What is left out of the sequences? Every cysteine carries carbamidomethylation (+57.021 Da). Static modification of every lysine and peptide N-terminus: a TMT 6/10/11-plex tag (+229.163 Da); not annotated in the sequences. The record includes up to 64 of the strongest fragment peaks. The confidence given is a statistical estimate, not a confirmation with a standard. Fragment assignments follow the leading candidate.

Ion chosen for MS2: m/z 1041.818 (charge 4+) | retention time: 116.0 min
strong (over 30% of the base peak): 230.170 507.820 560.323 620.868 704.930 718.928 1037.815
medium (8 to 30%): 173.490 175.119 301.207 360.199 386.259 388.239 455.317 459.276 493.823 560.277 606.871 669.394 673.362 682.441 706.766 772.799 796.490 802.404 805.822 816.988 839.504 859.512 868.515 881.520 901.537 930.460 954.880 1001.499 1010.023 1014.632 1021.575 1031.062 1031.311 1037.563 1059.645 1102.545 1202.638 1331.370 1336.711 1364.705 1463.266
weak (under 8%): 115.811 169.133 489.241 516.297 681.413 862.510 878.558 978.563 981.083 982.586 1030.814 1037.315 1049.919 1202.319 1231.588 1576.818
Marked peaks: y1 +R = 175.119; y3 +GQ = 360.199; y4 +E = 489.241; y5 +A = 560.277; y6 +L = 673.362; y7 +E = 802.404; y8 +Q = 930.460; y9 +A = 1001.499; y10 +T = 1102.545; y11 +E = 1231.588; y23²⁺ = 1364.705; b1 +A = 301.207; b2 +S = 388.239; b3 +A = 459.276; b4 +T = 560.323; b6 +PK = 1014.632; b6²⁺ = 507.820; b8²⁺ +PE = 620.868; b9²⁺ +P = 669.394; b10²⁺ +V = 718.928; b12²⁺ +PV = 816.988; b14²⁺ +QK = 1059.645; b14³⁺ = 706.766; b16³⁺ +PT = 772.799; b17³⁺ +V = 805.822; b18³⁺ +T = 839.504; b19³⁺ +S = 868.515; b20³⁺ +V = 901.537; b21³⁺ +C = 954.880; b22³⁺ +A = 978.563; b23³⁺ +E = 1021.575; parent-H2O⁴⁺ = 1037.315; parent-NH3⁴⁺ = 1037.563; internal PK = 455.317; internal PKPE = 681.413; internal PVQK = 682.441; internal PVPVQK = 878.558; cleaved tag = 230.170; parent-NH3⁴⁺+i = 1037.815
Best hit: ASATPKPEPVPVQKPTVTSVCAETAQELAEGQR
Probability: 99%
Close rivals: none
PTMs: only the fixed ones
Elemental formula: C172[13C]12H306N45[15N]3O58S
Intensity explained: 75%
Bonds covered: 26 of 32
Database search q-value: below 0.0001
Protein: PDZ and LIM domain 5 (PDLIM5, A0A8D1KNL1)
Taxon: Sus scrofa
Observed mass: 4163.243 Da
Order taken from the database: P5-K6, P7-E8, P11-V12, Q13-K14, P15-T16, G31-Q32

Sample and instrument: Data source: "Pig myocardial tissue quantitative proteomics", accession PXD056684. Origin (species): Sus scrofa domesticus. The sample: strain: Large White; material: myocardial tissue. Digest: trypsin. Tandem mass spectra were obtained on Orbitrap Fusion by means of HCD fragmentation.